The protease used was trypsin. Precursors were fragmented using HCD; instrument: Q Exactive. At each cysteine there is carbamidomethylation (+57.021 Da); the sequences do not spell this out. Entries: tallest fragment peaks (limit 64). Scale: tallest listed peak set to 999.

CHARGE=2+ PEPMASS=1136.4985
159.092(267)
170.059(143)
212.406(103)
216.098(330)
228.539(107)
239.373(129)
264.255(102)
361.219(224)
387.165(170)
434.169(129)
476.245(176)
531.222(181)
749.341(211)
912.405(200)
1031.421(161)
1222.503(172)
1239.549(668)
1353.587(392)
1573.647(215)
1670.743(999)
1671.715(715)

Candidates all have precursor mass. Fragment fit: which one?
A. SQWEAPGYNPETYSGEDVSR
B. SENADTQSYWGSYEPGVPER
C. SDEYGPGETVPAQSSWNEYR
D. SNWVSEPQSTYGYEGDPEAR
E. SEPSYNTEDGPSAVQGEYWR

Chosen: A (SQWEAPGYNPETYSGEDVSR).

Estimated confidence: 0.99
Assigned peaks:
y(15)	1670.743
y(11)	1239.549
y(12)	1353.587
b(2)	216.098
Imm-W	159.092
y(3)	361.219
y(7)	749.341
y(8)	912.405
b(4)	531.222
y(4)	476.245
y(11)-NH3	1222.503
internal WEA	387.165